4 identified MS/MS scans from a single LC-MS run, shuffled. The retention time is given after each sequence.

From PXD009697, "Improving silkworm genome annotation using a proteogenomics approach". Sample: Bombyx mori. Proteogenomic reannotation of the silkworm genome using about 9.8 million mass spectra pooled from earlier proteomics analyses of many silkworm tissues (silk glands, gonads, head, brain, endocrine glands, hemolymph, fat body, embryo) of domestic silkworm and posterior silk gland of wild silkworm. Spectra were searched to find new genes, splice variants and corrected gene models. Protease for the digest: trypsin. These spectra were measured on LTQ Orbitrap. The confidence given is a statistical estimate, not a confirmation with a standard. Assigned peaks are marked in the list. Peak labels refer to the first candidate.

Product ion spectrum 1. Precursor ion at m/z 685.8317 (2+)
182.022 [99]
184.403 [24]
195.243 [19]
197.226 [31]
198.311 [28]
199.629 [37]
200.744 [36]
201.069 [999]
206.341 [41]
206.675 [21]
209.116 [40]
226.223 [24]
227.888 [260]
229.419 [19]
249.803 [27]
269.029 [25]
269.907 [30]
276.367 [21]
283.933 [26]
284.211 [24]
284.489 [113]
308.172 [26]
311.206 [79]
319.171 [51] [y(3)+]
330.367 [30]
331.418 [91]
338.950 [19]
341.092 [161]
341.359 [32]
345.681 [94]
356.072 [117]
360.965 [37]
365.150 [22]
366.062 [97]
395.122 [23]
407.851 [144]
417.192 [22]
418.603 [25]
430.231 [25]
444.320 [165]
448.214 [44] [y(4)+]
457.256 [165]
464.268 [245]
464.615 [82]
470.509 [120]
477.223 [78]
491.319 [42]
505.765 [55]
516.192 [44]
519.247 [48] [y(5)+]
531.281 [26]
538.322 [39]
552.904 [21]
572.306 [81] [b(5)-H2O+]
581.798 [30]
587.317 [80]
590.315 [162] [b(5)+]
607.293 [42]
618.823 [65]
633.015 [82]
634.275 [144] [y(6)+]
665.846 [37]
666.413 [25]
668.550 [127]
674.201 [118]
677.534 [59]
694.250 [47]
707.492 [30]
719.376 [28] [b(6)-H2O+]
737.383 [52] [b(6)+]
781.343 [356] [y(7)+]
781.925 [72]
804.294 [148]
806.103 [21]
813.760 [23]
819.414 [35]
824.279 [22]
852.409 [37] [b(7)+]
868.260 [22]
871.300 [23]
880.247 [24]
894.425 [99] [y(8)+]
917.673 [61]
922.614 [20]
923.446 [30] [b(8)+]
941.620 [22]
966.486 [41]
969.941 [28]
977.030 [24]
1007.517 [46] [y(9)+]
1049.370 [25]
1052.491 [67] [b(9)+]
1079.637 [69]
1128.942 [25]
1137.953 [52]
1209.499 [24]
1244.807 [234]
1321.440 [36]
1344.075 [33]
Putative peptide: SFELLFDAEGSR (prob. 99%)
Recorded at 43.1 min

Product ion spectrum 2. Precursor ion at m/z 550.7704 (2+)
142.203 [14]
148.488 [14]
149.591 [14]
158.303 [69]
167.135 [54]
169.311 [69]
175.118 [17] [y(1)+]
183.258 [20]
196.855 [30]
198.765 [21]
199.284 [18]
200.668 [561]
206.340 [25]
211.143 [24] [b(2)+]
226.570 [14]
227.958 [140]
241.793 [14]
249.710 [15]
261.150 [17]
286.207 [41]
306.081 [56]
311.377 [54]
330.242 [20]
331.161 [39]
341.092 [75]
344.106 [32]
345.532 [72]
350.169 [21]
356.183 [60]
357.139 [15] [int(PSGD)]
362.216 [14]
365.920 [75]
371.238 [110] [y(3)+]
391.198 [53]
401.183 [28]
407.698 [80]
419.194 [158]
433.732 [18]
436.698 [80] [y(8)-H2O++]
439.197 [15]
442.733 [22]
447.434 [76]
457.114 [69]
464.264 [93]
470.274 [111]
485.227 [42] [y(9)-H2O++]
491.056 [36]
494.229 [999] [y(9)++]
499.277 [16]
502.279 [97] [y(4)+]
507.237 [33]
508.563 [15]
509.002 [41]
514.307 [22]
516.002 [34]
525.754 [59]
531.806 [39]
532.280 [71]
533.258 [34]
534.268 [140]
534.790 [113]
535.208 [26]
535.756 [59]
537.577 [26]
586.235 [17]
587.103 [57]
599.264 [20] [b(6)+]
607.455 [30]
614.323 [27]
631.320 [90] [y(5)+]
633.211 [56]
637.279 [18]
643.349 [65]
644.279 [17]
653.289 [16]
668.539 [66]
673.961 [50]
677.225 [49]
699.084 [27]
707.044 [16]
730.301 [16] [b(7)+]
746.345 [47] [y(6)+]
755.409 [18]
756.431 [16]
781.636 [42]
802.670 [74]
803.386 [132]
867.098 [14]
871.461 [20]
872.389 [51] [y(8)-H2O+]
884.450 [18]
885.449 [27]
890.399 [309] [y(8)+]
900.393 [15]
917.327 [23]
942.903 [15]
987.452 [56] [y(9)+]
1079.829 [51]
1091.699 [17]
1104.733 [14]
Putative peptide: LPSGDEMPVR (prob. 99%)
Recorded at 28.2 min

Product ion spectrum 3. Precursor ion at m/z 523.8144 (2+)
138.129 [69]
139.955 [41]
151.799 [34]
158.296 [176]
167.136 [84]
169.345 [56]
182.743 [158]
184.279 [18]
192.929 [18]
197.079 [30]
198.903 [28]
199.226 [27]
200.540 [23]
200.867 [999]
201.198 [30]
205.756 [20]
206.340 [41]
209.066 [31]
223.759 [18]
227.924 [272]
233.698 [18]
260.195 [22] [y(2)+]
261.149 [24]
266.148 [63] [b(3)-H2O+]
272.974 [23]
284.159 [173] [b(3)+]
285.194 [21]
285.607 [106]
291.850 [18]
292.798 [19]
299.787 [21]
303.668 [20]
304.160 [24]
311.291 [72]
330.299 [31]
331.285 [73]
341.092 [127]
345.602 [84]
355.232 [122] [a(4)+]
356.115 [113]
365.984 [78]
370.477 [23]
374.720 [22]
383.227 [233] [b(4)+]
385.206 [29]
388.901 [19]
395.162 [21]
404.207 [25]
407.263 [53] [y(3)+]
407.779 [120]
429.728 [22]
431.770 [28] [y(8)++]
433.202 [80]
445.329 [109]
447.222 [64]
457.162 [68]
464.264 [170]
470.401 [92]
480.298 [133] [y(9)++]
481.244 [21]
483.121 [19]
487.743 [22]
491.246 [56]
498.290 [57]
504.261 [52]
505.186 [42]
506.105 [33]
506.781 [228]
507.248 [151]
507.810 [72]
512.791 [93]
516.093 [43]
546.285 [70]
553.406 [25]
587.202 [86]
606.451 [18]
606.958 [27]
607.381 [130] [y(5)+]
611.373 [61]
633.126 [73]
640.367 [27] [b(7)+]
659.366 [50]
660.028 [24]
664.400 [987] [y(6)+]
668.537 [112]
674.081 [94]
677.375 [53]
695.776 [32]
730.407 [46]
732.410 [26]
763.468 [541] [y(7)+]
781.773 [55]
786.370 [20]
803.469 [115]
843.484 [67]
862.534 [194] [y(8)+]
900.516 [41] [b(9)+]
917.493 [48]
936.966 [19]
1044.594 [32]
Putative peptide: SPVVGVTFIK (prob. 99%)
Recorded at 41.0 min

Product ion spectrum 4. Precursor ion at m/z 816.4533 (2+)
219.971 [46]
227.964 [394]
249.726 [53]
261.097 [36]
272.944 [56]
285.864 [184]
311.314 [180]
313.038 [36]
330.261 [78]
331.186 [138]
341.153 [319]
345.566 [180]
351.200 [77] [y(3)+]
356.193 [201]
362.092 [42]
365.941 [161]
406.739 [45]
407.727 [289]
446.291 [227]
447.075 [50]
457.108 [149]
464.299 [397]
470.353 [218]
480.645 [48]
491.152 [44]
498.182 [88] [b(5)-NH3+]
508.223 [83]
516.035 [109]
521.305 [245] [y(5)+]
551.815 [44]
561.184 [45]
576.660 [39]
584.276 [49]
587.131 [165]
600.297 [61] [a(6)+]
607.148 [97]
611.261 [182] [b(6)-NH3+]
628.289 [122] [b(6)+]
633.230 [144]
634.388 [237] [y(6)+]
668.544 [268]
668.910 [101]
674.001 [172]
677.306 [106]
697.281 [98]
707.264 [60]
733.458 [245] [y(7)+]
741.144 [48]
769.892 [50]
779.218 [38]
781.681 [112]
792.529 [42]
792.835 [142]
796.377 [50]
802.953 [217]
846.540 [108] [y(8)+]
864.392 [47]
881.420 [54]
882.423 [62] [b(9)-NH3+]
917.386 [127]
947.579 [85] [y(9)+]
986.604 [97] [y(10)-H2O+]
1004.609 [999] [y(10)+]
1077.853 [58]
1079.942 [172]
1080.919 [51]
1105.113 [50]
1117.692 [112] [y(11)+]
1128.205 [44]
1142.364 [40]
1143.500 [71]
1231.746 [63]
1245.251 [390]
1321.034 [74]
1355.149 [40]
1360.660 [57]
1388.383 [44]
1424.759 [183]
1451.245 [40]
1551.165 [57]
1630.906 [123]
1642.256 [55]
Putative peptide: IGDDNIGTIVIGLFGK (prob. 99%)
Recorded at 63.1 min